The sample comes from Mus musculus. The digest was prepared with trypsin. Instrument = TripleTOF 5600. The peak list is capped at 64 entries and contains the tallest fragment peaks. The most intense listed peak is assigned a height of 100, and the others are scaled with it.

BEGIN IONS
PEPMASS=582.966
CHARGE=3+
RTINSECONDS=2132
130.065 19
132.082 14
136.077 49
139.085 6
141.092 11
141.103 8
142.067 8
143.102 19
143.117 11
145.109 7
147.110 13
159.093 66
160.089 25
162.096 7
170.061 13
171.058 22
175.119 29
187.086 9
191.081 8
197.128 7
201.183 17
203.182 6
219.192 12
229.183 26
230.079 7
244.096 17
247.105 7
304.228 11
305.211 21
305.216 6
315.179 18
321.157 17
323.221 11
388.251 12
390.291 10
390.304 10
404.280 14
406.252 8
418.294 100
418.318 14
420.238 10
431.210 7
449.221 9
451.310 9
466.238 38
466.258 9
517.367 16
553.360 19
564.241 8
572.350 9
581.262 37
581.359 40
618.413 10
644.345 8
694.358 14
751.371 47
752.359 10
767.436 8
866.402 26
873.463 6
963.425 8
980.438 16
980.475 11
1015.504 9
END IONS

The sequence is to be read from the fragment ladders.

The precursor ion (m/z 582.966, charge 3+) has a neutral mass of 1745.876 Da.

Start at 19.018 (water plus a proton) and follow the y series from the C-terminus:
y1 175.119: +156.101 = R
y3 466.238: +291.119 = a gap, perhaps Q + Y
y4 581.262: +115.024 = D
y5 694.358: +113.096 = L/I
y6 751.371: +57.013 = G
y7 866.402: +115.031 = D
y8 980.438: +114.036 = N
Final y -> MH+: 766.45 = an unresolved gap

The b series is read from the N-terminus and starts from a proton (1.007):
b1 418.294: +417.287 = L/I with the terminal +304.21
b2 581.359: +163.065 = Y
b3 767.436: +186.077 = W

So far the sequence reads (itraq8)-LYWNDGLD{291.119}R, with masses in place of the unread parts. L stands for leucine or isoleucine, which have the same mass.

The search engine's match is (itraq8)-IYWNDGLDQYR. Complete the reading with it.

291.119: QY, 291.122 by calculation
Its calculated mass is 1745.868 Da, and the precursor gives 1745.876.

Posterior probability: 90%
Peak identities: 175.119 [y1]; 466.238 [y3]; 581.262 [y4]; 694.358 [y5]; 751.371 [y6]; 866.402 [y7]; 980.438 [y8]; 418.294 [b1]; 581.359 [b2]; 767.436 [b3]; 321.157 [y2-NH3]; 564.241 [y4-NH3]; 963.425 [y8-NH3]; 390.304 [a1]; 553.360 [a2]; 136.077 [imm Y]; 159.093 [imm W]; 305.211 [intact tag]